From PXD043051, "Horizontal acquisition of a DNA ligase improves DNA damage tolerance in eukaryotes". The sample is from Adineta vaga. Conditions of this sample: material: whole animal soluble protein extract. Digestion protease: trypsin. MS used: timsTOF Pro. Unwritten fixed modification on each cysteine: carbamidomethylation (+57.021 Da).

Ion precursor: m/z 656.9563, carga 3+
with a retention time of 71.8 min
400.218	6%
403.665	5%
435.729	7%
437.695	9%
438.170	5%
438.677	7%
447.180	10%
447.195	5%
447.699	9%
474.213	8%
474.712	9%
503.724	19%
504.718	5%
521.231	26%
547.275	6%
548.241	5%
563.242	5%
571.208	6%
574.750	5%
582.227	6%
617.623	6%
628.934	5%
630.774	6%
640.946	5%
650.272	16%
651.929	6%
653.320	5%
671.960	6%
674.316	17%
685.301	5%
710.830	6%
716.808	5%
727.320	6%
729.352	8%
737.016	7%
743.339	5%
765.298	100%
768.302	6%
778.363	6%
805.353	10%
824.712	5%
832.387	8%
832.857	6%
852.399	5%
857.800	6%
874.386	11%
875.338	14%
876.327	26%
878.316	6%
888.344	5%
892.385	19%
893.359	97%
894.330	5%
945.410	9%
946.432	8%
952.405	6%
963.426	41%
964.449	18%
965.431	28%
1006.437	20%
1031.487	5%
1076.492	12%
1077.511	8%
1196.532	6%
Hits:
1) MKIDDAMSAIQDEWCR [secure]
Formula: C81H129N23O28S3 | Precursor error: -3.5 ppm | Share of listed intensity explained: 61% | Neutral mass: 1967.847 Da | Residues whose order the peaks leave open: M1-A6, W14-R16
Explained peaks: 400.218 int SAIQ | 437.695 b8-H2O(2+) | 438.170 y6-H2O(2+) | 438.677 y6-NH3(2+) | 447.180 y6(2+) | 503.724 y7(2+) | 521.231 y3 | 650.272 y4 | 674.316 b6 | 765.298 y5 | 805.353 b7 | 874.386 b8-H2O | 875.338 y6-H2O | 876.327 y6-NH3 | 892.385 b8 | 893.359 y6 | 945.410 b9-H2O | 963.426 b9 | 1006.437 y7 | 1076.492 b10